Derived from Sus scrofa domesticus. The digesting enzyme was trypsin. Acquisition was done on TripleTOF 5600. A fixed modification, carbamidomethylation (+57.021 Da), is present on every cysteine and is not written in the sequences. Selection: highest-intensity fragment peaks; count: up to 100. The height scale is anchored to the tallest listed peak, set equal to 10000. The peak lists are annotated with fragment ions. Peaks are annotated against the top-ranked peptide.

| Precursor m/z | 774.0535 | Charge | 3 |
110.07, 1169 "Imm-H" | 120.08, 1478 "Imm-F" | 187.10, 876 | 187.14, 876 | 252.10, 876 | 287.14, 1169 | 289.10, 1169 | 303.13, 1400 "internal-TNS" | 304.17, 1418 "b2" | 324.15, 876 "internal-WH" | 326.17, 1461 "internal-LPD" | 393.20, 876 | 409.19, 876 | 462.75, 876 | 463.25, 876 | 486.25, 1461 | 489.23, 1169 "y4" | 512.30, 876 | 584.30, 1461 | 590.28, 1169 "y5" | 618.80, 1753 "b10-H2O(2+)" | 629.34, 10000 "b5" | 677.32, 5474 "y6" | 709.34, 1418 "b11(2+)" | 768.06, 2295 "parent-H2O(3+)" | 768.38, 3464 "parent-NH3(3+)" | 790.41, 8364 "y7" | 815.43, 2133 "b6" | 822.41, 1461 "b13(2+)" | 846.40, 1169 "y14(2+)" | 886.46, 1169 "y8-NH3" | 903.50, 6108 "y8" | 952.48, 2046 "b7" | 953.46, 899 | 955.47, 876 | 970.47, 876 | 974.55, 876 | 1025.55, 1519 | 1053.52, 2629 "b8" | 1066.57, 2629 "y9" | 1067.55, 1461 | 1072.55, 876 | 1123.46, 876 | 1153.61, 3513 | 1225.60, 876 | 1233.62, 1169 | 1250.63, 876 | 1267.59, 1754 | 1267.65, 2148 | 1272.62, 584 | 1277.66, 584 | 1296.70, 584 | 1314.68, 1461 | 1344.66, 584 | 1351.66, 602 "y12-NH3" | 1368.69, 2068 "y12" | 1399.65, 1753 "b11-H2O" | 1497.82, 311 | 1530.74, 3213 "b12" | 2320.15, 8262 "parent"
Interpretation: FRLPDWHTNSYLLSTNAER, 99%
Modifications: none
Calculated monoisotopic mass: 2319.1396 Da
Error: -0.4 ppm
Share of listed intensity explained: 69%
From protein: Tektin (TEKT2, F1SV60)
Taxon: Sus scrofa
Stretches of unproven order: F1-R2, L3-D5, N9-S10, N16-R19